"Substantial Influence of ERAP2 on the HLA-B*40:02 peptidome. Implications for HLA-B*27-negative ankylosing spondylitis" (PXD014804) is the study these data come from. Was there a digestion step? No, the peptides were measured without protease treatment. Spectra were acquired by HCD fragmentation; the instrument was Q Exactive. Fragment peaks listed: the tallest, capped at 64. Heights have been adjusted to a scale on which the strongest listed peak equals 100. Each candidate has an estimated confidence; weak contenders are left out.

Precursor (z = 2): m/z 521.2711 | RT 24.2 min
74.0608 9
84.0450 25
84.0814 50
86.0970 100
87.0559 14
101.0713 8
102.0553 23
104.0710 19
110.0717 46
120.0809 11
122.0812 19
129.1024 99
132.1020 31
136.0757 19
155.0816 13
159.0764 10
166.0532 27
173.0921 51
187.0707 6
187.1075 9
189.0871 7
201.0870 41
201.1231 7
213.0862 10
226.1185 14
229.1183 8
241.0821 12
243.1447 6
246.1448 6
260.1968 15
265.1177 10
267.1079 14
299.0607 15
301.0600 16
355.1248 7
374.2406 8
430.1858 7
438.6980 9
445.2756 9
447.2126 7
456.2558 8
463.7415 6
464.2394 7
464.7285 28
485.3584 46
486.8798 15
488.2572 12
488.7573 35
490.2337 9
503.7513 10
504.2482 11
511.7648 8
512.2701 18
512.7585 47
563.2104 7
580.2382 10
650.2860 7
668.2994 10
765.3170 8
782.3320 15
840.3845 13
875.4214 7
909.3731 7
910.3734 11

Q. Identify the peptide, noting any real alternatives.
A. [Gln->pyro-Glu]-QENNKANKL
How sure: high, 99%

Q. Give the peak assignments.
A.
a(1): 84.0450
immonium K-17: 84.0814
immonium L/I: 86.0970
immonium N: 87.0559
immonium Q: 101.0713
immonium E: 102.0553
y(1): 132.1020
a(2): 213.0862
b(2): 241.0821
y(2): 260.1968
b(3): 355.1248
y(3): 374.2406
y(4): 445.2756
b(8)-17^2: 447.2126
prec-18^2: 512.2701
prec-17^2: 512.7585
b(5)-17: 580.2382
b(6)-18: 650.2860
b(6): 668.2994
b(7)-17: 765.3170

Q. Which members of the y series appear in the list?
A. y1, y2, y3 and y4.

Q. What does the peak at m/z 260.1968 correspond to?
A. The signal at m/z 260.1968 is annotated y(2): the last 2 residues (KL), charge 1+.

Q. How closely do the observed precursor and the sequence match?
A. Taking 521.2698 as the calculated m/z, the error equals +2.5 ppm.

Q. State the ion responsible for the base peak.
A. m/z 86.0970 represents immonium L/I, namely the immonium ion of leucine or isoleucine.